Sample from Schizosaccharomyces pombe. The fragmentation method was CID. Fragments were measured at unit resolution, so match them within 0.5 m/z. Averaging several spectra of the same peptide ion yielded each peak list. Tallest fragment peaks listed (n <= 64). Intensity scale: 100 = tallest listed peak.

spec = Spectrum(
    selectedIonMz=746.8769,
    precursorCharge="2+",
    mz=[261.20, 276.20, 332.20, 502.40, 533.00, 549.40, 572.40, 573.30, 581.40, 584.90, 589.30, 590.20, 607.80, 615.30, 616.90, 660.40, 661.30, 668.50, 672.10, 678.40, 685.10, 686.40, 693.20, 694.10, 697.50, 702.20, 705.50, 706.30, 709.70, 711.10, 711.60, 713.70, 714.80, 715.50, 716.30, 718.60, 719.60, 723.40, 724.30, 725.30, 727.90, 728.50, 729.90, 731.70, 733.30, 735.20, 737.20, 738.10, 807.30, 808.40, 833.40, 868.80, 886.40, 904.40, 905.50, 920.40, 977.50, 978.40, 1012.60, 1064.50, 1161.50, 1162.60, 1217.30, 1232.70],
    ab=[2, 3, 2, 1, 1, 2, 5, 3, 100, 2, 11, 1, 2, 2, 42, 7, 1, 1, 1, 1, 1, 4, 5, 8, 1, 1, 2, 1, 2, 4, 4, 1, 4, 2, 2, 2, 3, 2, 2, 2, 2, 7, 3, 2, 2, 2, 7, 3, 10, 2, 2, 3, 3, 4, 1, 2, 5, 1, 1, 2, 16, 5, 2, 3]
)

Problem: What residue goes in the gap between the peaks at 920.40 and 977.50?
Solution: Peak-to-peak difference 57.10; matches glycine (G), residue mass 57.02.

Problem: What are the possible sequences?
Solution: {"FLAPSGIM(ox)APSETR": 0.99}

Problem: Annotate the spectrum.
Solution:
m/z 261.20: b2
m/z 276.20: y2
m/z 573.30: b6
m/z 581.40: y11^2
m/z 589.30: y5
m/z 590.20: y5+i
m/z 616.90: y12^2
m/z 660.40: y6
m/z 661.30: y6+i
m/z 686.40: b7
m/z 807.30: y7
m/z 808.40: y7+i
m/z 833.40: b8
m/z 886.40: b9-H2O
m/z 904.40: b9
m/z 905.50: b9+i
m/z 920.40: y8
m/z 977.50: y9
m/z 978.40: y9+i
m/z 1064.50: y10
m/z 1161.50: y11
m/z 1162.60: y11+i
m/z 1232.70: y12

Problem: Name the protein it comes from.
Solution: Ribosomal protein arginine N-methyltransferase rmt3 (rmt3, O13648), residues 351 to 364.

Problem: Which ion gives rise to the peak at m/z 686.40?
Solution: That's b7 at m/z 686.40, in other words the first 7 residues (FLAPSGI), charge 1+.

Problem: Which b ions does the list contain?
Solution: b2, b6, b7, b8 and b9.

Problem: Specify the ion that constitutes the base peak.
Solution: The ion at m/z 581.40 is y11^2, corresponding to the last 11 residues (PSGIMAPSETR), charge 2+.